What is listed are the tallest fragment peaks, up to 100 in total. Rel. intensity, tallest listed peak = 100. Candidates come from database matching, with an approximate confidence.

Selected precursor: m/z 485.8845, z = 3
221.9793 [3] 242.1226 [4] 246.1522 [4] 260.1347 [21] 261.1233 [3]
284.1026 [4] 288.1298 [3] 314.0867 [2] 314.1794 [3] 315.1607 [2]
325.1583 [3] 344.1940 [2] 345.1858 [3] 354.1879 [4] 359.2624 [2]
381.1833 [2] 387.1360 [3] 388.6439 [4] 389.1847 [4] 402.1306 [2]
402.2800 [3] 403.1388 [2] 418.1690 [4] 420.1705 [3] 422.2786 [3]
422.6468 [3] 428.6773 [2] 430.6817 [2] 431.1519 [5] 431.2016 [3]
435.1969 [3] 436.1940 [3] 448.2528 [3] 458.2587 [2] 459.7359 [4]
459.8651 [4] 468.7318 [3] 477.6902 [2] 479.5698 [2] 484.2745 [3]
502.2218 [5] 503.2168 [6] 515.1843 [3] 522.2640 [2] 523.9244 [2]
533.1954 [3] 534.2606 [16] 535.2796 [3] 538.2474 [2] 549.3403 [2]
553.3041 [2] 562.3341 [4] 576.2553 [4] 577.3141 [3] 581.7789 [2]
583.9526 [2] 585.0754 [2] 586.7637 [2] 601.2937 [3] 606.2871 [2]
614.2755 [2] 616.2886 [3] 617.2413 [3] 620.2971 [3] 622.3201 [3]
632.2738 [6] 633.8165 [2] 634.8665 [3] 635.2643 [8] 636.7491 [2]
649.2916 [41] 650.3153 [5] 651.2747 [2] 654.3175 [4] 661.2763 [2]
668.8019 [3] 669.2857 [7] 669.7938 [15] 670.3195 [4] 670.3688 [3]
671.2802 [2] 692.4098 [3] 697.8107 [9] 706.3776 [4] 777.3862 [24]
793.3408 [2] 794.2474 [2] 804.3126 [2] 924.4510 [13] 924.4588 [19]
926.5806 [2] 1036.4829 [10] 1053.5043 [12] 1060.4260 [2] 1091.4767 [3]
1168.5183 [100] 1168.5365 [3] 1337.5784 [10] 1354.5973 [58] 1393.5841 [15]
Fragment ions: 435.1969: y3, 534.2606: y4, 649.2916: y5, 325.1583: y5 2+, 777.3862: y6, 924.4588: y7, 1053.5043: y8, 1168.5365: y9, 1354.5973: y10, 288.1298: b2, 418.1690: y3-NH3, 632.2738: y5-NH3, 1036.4829: y8-NH3, 576.2553: y9-NH3 2+, 1337.5784: y10-NH3, 668.8019: y10-H2O 2+, 669.2857: y10-NH3 2+, 502.2218: b8-H2O 2+, 260.1347: a2, 431.1519: WDE internal
Call: TWDEFKDVC(cam)QK
Estimated probability: 99%
Mods: carbamidomethylation on C9
Molecular formula: C64H94N16O21S
Calculated monoisotopic mass: 1454.6500 Da
Matched intensity: 41%
Neutral mass: 1454.632 Da
Order not fixed by the main ion series: C9-K11

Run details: Protease used: trypsin.